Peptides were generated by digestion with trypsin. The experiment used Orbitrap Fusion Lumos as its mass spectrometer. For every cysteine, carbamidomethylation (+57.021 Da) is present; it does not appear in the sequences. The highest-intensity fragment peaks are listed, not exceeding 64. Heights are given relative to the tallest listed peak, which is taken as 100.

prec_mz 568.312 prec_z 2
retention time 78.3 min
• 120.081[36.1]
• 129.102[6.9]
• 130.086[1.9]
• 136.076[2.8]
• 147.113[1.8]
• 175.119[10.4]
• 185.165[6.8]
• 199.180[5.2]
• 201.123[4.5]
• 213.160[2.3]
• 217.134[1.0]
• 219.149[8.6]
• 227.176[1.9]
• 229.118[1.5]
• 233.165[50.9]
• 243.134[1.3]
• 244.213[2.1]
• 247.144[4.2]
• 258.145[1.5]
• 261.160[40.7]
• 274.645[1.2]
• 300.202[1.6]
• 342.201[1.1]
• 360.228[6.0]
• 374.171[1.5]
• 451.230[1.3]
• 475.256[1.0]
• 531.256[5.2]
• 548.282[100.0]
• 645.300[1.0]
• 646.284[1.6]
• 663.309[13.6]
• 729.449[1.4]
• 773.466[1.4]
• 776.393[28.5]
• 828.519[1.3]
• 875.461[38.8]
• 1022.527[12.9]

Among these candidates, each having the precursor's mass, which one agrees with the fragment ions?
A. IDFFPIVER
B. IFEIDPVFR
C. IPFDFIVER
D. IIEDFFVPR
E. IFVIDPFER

E.

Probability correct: 99%
Identified fragments:
ion	m/z
y1	175.119
y3	451.230
y4	548.282
y4^2	274.645
y5	663.309
y6	776.393
y7	875.461
y8	1022.527
b2	261.160
b3	360.228
y4-17	531.256
y5-18	645.300
y5-17	646.284
a2	233.165
internal VI-28	185.165
internal ID-28	201.123
internal VI	213.160
internal FV-28	219.149
internal ID	229.118
internal FV	247.144
internal PFE	374.171
internal FVID	475.256
imm F	120.081